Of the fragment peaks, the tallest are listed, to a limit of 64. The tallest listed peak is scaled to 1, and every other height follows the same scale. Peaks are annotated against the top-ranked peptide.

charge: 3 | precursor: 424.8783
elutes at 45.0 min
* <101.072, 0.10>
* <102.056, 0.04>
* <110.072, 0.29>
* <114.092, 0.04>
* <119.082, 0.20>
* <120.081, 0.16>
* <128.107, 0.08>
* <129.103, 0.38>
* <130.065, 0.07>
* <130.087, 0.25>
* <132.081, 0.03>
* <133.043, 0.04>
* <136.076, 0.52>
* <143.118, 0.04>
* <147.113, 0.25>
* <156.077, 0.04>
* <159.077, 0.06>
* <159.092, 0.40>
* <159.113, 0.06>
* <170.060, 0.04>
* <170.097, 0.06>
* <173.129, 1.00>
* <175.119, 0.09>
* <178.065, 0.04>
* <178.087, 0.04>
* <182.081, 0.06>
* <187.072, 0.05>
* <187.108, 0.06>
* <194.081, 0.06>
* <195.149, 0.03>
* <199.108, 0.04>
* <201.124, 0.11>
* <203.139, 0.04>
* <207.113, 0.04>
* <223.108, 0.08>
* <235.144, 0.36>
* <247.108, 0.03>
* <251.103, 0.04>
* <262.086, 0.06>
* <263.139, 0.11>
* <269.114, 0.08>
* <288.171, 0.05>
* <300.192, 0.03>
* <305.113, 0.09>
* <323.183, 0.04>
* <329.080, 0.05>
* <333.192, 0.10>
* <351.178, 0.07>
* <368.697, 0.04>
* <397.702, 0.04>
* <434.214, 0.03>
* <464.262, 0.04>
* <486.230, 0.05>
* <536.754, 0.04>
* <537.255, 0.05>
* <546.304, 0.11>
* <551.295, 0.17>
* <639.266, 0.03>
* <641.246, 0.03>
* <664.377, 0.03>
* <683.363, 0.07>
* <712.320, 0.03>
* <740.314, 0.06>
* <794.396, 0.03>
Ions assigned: {"y1": 147.113, "y2": 333.192, "y5": 546.304, "y6": 683.363, "y8 2+": 486.230, "y9 2+": 536.754, "b2": 201.124, "y1-H2O": 129.103, "y1-NH3": 130.087, "y7-NH3": 794.396, "y7-NH3 2+": 397.702, "a2": 173.129, "int HGGV": 351.178, "immonium Q": 101.072, "immonium H": 110.072, "immonium C(cam)": 133.043, "immonium W": 159.092, "y9 2+ M+1": 537.255}
Possible peptides: {"SLTC[+57.0215]QHGGVWK": "99%"}
Elemental formula: C55H85N17O16S
Mass error: +3.9 ppm
Intensity explained: 49%
Cleavages seen: 6 of 10
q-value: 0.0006
Organism: Equus caballus

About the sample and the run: Source species: Equus caballus. Sample conditions: material: synovial fluid; extract: ProteoMiner depleted. Proteins were digested with trypsin. Measurements were performed with Q Exactive as the instrument.